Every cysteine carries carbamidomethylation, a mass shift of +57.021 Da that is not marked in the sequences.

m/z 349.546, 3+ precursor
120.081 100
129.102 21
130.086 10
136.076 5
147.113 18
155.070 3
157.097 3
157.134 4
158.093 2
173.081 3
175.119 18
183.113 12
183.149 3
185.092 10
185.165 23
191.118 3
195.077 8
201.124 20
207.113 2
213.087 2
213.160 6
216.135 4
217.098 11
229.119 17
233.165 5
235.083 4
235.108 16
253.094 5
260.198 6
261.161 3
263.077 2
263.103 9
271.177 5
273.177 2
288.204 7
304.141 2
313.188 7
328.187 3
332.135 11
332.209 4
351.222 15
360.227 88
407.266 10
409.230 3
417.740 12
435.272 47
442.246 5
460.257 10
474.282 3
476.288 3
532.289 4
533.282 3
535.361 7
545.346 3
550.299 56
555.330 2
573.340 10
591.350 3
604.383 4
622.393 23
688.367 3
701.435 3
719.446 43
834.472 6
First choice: VLDPSKFLK
Match probability: 0.99
Could also be: none found
Mods: none
Elemental formula: C50H83N11O13
Backbone bonds with an ion: 8 of 8
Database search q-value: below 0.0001
Protein: Eukaryotic translation initiation factor 4 gamma 3 (Eif4g3, Q80XI3)
Location: 1041-1049
Protein's organism: Mus musculus
Measured neutral mass: 1045.616 Da
Order not shown by the fragments: none
Marked peaks:
120.081 100 F immonium
129.102 21 y1-H2O
130.086 10 y1-NH3
136.076 5 unassigned
147.113 18 y1
155.070 3 unassigned
157.097 3 internal PS-CO
157.134 4 unassigned
158.093 2 unassigned
173.081 3 unassigned
175.119 18 unassigned
183.113 12 unassigned
183.149 3 unassigned
185.092 10 internal PS
185.165 23 a2
191.118 3 unassigned
195.077 8 unassigned
201.124 20 internal LD-CO
207.113 2 unassigned
213.087 2 internal DP
213.160 6 b2
216.135 4 internal SK
217.098 11 unassigned
229.119 17 internal LD
233.165 5 internal FL-CO
235.083 4 unassigned
235.108 16 unassigned
253.094 5 unassigned
260.198 6 y2
261.161 3 internal FL
263.077 2 unassigned
263.103 9 unassigned
271.177 5 unassigned
273.177 2 unassigned
288.204 7 unassigned
304.141 2 unassigned
313.188 7 internal PSK
328.187 3 b3
332.135 11 unassigned
332.209 4 unassigned
351.222 15 y6-H2O++
360.227 88 y6++
407.266 10 y3
409.230 3 y7-NH3++
417.740 12 y7++
435.272 47 unassigned
442.246 5 b8-NH3++
460.257 10 internal PSKF
474.282 3 y8++
476.288 3 internal SKFL
532.289 4 unassigned
533.282 3 unassigned
535.361 7 y4
545.346 3 unassigned
550.299 56 unassigned
555.330 2 unassigned
573.340 10 internal PSKFL
591.350 3 unassigned
604.383 4 y5-H2O
622.393 23 y5
688.367 3 unassigned
701.435 3 y6-H2O
719.446 43 y6
834.472 6 y7

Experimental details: Sample from Mus musculus. Conditions of this sample: material: chromatoid body from testis; genotype: Smg6 germ-cell conditional knockout (Ngn3-Cre); extract: DDX4 immunoprecipitation (chromatoid body isolation). For digestion, trypsin was used. These are HCD spectra acquired on LTQ Orbitrap Elite.